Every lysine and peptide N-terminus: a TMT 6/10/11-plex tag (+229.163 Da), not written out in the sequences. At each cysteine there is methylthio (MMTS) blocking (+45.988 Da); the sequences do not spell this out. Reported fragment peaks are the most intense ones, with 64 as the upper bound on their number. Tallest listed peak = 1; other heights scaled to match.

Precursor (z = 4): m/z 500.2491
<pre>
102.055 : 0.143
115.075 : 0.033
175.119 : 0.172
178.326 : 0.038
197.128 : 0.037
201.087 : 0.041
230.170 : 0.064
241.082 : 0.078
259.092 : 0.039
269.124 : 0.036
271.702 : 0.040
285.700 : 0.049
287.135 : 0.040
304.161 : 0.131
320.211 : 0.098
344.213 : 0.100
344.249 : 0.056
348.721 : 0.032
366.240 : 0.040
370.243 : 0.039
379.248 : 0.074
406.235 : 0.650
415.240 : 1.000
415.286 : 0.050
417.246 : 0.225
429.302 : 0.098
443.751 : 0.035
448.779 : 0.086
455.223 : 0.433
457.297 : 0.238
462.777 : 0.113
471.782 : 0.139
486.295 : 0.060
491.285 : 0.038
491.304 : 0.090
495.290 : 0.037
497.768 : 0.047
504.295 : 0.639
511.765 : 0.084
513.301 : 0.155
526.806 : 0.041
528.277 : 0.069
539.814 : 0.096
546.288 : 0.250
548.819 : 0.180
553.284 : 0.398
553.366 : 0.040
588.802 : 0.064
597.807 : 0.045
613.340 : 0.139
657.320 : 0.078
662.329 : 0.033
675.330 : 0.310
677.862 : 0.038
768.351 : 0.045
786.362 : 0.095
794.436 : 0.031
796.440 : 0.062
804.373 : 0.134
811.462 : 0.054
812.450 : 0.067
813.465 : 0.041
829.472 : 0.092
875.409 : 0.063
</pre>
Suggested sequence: RAIS(ph)GDLTAEEELER
Certainty: 0.99
Chemical formula: C77[13C]4H138N22[15N]O33P | Explained intensity: 56% | Cleavages seen: 10 of 14 | Protein: Voltage-dependent L-type calcium channel subunit alpha-1S (Cacna1s, Q02789) | Position in protein: 1572-1586 | Specificity: one end was not made by the enzyme
Annotation: {"406.235": "b6-98^2", "455.223": "b6^2", "553.284": "b8-18^2", "675.330": "y5", "546.288": "y4", "417.246": "y3", "548.819": "b9-98^2", "175.119": "y1", "513.301": "b8-98^2", "102.055": "Imm-E", "613.340": "b10-98^2", "804.373": "y6", "304.161": "y2", "462.777": "b7-98^2", "320.211": "b4-98^2", "786.362": "y6-18", "511.765": "b7^2", "657.320": "y5-18", "241.082": "int. EE-18", "528.277": "y4-18", "230.170": "cleaved tag", "588.802": "b9-18^2", "875.409": "y7", "811.462": "b6-98", "285.700": "b3^2", "597.807": "b9^2", "201.087": "int. AE", "553.366": "b3-17", "287.135": "y2-17", "259.092": "int. EE", "677.862": "b11-98^2", "662.329": "b10^2", "348.721": "b5-98^2"}

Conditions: Source organism: Mus musculus. Sample details: strain: C57BL/6J; material: quadriceps muscle; extract: TiO2 phosphopeptide enrichment (acetyl-lysine flow-through); sex: male; mixed groups: young, aged, aged + Corylin, pooled reference. The peptides result from digestion with trypsin. The instrument in this experiment was Orbitrap Fusion Lumos.